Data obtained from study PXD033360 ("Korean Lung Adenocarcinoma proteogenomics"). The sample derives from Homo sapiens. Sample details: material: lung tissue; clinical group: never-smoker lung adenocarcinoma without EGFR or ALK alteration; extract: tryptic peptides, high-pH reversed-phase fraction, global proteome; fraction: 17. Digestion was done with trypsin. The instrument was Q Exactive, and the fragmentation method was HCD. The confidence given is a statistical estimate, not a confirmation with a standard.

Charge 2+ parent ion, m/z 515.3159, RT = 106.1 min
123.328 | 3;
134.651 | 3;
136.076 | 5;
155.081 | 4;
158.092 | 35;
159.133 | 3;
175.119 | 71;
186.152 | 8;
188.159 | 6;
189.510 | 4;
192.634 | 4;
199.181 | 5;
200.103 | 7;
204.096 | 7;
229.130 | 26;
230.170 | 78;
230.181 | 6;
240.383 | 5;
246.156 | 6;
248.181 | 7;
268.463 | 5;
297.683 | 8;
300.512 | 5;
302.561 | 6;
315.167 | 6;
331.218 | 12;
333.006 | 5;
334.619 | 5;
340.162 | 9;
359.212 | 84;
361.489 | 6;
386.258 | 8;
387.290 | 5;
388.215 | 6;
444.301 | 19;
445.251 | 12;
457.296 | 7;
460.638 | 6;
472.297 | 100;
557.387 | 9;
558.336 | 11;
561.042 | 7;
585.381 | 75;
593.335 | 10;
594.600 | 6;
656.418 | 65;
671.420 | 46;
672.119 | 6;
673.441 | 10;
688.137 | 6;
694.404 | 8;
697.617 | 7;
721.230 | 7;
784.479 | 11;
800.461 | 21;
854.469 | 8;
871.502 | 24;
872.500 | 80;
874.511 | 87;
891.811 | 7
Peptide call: [TMT6plex]-ELIAQAR (confidence 0.98)
Calculated mass: 1028.6181 Da | Intensity explained: 59% | Backbone bonds with an ion: 6 of 6 | Protein match: Laminin subunit alpha-5 (LAMA5, O15230) | Location: 2721-2727 | Protein's organism: Homo sapiens
Annotation:
- 472.297: b2
- 359.212: b1
- 230.170: intact tag
- 585.381: b3
- 175.119: y1
- 656.418: b4
- 671.420: y6
- 158.092: y1-NH3
- 229.130: y2-NH3
- 444.301: a2
- 445.251: y4
- 331.218: a1
- 558.336: y5
- 784.479: b5
- 557.387: a3
- 200.103: AQ internal
- 246.156: y2